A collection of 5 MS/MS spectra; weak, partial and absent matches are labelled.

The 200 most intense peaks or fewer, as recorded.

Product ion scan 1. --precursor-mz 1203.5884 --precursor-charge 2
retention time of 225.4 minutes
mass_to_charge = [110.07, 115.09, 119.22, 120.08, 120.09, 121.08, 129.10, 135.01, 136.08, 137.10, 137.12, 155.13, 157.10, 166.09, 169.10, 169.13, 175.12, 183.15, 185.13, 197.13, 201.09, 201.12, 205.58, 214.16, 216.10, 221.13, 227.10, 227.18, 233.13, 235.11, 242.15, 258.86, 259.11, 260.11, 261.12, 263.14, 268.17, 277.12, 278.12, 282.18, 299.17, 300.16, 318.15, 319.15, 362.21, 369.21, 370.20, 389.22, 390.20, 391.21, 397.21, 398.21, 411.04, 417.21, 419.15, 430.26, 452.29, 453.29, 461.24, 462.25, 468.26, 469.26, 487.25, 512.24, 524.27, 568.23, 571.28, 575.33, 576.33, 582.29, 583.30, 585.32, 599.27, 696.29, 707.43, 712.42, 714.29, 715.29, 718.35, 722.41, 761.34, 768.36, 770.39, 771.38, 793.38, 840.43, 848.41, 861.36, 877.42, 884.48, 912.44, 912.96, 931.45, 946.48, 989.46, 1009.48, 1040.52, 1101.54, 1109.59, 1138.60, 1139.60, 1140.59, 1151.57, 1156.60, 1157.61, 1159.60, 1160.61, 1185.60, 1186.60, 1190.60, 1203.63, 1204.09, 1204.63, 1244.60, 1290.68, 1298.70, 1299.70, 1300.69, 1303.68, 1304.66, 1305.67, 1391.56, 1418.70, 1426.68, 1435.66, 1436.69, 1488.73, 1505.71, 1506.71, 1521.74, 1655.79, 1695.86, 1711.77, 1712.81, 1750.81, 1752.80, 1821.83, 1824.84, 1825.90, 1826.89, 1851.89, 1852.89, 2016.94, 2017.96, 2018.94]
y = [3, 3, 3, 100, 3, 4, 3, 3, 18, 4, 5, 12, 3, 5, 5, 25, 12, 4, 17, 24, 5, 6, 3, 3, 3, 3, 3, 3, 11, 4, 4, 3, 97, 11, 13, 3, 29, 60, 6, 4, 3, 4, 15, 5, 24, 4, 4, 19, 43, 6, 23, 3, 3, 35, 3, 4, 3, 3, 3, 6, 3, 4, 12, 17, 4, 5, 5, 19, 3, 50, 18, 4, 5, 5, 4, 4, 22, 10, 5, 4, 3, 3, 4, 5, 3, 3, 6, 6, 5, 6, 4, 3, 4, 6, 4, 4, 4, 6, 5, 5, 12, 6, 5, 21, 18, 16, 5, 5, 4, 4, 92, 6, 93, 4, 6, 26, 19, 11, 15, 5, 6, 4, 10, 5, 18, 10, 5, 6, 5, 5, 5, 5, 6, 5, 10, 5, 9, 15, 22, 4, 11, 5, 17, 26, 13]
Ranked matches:
- (+42.01)-SFIPVAEDSDFPIHNLPYGVF (99%)
Modifications: acetylation on the N-terminus | Calculated monoisotopic mass: 2405.1580 Da | Bonds covered: 11 of 20
Marked peaks:
ion	m/z
y1	166.09
y5	582.29
y8	946.48
y10	1156.60
y11	1303.68
y12	1418.70
y13	1505.71
y18	2016.94
b2	277.12
b3	390.20
b4	487.25
b15	1711.77
y10-17	1139.60
y13-17	1488.73
b2-18	259.11
a3	362.21
internal-GV-28	129.10
internal-GV	157.10
internal-PV-28	169.13
internal-PV	197.13
internal-AE	201.09
internal-PY-28	233.13
internal-PY	261.12
internal-PVA	268.17
internal-VAE	300.16
internal-PYG	318.15
internal-PVAE	397.21
internal-PYGV	417.21
internal-PIHN	462.25
internal-PVAED	512.24
internal-PIHNL	575.33
internal-PVAEDS	599.27
imm. H	110.07
imm. F	120.08
imm. Y	136.08
imm. F isotope	121.08
b2-18 isotope	260.11
b2 isotope	278.12
internal-PYG isotope	319.15
b3 isotope	391.21
internal-PVAE isotope	398.21
internal-PIHNL isotope	576.33
y10 isotope	1157.61
y13 isotope	1506.71
y18 isotope	2017.96

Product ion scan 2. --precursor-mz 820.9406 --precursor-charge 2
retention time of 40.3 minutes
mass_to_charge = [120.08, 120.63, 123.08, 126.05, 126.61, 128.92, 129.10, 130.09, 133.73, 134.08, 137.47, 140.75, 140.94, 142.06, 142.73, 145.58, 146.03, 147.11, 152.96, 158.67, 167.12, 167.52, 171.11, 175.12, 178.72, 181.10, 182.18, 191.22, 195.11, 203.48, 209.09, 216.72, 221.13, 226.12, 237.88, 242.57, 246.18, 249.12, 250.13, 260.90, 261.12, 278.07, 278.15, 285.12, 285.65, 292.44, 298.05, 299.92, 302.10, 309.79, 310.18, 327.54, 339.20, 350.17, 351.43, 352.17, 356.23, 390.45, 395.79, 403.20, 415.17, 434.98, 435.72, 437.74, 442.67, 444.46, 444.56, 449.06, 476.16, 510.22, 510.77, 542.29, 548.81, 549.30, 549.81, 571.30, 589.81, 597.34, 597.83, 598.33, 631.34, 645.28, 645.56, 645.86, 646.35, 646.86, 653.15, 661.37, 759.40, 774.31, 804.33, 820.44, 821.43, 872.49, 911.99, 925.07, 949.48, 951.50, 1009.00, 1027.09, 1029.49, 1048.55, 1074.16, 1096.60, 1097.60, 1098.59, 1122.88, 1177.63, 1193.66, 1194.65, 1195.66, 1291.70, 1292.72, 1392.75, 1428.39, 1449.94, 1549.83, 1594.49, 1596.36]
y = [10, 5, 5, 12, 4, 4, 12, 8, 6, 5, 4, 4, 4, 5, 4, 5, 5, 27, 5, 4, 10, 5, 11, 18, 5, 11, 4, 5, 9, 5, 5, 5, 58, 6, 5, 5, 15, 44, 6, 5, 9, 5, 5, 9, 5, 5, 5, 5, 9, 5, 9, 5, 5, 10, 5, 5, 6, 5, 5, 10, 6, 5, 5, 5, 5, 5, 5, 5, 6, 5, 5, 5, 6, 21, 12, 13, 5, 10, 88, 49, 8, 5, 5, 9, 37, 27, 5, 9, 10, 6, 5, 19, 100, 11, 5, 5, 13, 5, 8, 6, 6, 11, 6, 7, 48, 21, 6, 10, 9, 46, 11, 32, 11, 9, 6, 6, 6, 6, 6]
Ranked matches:
- TFTPPPQLQQ(+0.98)QQVK (45%)
- TFTPPPQLQQQ(+0.98)QVK (40%)
- TFTPPPQLQQQQ(+0.98)VK (10%)
The fragments leave the site open.
Marked peaks, taking the likeliest candidate:
ion	m/z
y1	147.11
y2	246.18
y5	631.34
y6	759.40
y7	872.49
y9	1097.60
y9^2+	549.30
y10	1194.65
y10^2+	597.83
y11	1291.70
y11^2+	646.35
y12	1392.75
b2	249.12
b3	350.17
y1-18	129.10
y1-17	130.09
y3-18	356.23
y10-17	1177.63
a2	221.13
internal-PP-28	167.12
internal-PP	195.11
internal-PQ	226.12
internal-PQL	339.20
internal-PPPQLQ	661.37
imm. F	120.08
b2 isotope	250.13
y9^2+ isotope	549.81
y10^2+ isotope	598.33
y11^2+ isotope	646.86
y9 isotope	1098.59
y10 isotope	1195.66

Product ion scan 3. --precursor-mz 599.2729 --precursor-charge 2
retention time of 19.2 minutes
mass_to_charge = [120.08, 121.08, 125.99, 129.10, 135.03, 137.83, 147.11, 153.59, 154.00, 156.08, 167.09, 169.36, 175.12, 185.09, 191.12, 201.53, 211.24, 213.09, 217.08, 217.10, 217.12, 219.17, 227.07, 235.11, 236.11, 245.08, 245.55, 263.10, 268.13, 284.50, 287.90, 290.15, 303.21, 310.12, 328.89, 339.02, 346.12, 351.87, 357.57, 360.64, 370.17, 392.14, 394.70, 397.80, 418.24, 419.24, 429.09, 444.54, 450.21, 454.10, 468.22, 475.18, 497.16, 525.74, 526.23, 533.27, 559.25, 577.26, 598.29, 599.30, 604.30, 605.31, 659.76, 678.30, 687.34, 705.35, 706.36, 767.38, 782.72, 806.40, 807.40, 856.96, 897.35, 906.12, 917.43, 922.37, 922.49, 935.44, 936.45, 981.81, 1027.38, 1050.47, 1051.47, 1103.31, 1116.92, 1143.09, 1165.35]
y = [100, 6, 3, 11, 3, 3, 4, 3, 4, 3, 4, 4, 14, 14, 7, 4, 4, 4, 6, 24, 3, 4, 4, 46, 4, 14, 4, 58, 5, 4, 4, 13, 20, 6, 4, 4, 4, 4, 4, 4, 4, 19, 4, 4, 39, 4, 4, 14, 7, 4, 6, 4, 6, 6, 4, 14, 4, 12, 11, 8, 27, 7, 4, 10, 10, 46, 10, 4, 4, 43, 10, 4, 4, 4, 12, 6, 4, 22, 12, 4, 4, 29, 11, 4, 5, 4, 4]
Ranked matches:
- FDETTADN(+0.98)RK (99%)
Modifications: deamidation on N8 | Calculated monoisotopic mass: 1196.5309 Da | Bonds covered: 9 of 9
Marked peaks:
ion	m/z
y1	147.11
y2	303.21
y3	418.24
y4	533.27
y5	604.30
y6	705.35
y7	806.40
y8	935.44
y8^2+	468.22
y9	1050.47
y9^2+	525.74
b2	263.10
b3	392.14
b9^2+	526.23
y1-18	129.10
y6-18	687.34
y7-18^2+	394.70
y8-18	917.43
b4-18	475.18
a2	235.11
internal-DE-28	217.08
internal-DE-18	227.07
internal-DE	245.08
internal-DET	346.12
imm. F	120.08
imm. F isotope	121.08
a2 isotope	236.11
y3 isotope	419.24
y5 isotope	605.31
y6 isotope	706.36
y7 isotope	807.40
y8 isotope	936.45
y9 isotope	1051.47

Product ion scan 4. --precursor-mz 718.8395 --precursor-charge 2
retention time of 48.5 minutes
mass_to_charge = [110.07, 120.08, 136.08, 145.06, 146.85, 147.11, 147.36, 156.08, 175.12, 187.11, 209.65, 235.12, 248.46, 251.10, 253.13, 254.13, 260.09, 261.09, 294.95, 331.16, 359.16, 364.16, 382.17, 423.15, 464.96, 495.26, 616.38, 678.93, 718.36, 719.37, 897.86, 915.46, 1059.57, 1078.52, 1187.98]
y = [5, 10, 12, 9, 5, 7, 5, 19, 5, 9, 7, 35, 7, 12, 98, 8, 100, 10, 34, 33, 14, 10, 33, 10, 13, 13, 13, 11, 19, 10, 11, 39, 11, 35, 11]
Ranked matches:
- SGDVYSFSVLEPH (99%)
Modifications: none | Calculated monoisotopic mass: 1435.6620 Da | Bonds covered: 8 of 12
Marked peaks:
ion	m/z
y1	156.08
y2	253.13
y3	382.17
y4	495.26
y8	915.46
y9	1078.52
b2	145.06
b3	260.09
b4	359.16
y2-18	235.12
y3-18	364.16
a4	331.16
internal-SV	187.11
internal-YS	251.10
imm. H	110.07
imm. F	120.08
imm. Y	136.08
y2 isotope	254.13
b3 isotope	261.09

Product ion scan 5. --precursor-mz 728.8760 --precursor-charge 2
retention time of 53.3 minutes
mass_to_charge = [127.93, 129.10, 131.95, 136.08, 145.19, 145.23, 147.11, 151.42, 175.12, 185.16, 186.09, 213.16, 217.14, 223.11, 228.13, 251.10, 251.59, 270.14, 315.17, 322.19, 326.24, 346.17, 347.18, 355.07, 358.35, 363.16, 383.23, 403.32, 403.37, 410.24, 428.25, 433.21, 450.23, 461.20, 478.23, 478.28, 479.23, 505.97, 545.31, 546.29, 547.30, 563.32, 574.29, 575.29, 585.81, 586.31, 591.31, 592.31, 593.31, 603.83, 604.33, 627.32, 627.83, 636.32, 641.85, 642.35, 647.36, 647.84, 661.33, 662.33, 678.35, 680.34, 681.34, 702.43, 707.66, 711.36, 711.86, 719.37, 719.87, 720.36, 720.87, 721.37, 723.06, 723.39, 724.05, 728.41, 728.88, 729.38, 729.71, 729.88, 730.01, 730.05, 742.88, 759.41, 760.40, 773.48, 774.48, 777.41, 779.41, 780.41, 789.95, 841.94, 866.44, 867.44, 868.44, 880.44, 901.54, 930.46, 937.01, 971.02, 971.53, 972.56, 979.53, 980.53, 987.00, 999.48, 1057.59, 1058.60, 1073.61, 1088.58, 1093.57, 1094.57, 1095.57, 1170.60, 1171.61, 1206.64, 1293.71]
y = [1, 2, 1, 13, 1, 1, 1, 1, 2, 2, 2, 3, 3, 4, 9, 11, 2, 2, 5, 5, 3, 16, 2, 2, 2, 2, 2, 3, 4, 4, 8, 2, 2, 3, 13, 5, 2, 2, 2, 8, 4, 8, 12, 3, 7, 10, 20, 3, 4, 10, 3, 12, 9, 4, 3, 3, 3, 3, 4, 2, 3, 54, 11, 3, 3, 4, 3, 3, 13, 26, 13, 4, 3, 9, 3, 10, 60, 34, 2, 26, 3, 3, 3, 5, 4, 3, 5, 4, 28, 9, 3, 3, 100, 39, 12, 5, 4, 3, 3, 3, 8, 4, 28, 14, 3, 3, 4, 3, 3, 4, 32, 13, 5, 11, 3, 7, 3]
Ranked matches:
- YSLNLSVSDGVFR (99%)
Modifications: none | Calculated monoisotopic mass: 1455.7358 Da | Bonds covered: 11 of 12
Marked peaks:
ion	m/z
y1	175.12
y2	322.19
y4	478.28
y5	593.31
y6	680.34
y7	779.41
y8	866.44
y9	979.53
y10	1093.57
y11	1206.64
y11^2+	603.83
y12^2+	647.36
b2	251.10
b4	478.23
b5	591.31
b6	678.35
b7	777.41
y6-18	662.33
b3-18	346.17
b4-17	461.20
b5-17	574.29
b6-17	661.33
b7-18	759.41
b7-17	760.40
a2	223.11
a4	450.23
a5	563.32
p-18^2+	719.87
p-17^2+	720.36
p^2+	728.88
internal-LN	228.13
internal-SLN	315.17
internal-SLNL	428.25
imm. Y	136.08
b3-18 isotope	347.18
b4 isotope	479.23
b5-17 isotope	575.29
b5 isotope	592.31
y11^2+ isotope	604.33
y6 isotope	681.34
p-17^2+ isotope	720.87
p-17^2+ 2nd isotope	721.37
p^2+ isotope	729.38
p^2+ 2nd isotope	729.88
y7 isotope	780.41
y8 isotope	867.44
y8 2nd isotope	868.44
y9 isotope	980.53
y10 isotope	1094.57
y10 2nd isotope	1095.57

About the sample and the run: Taxon: Homo sapiens. Dissociation method: HCD.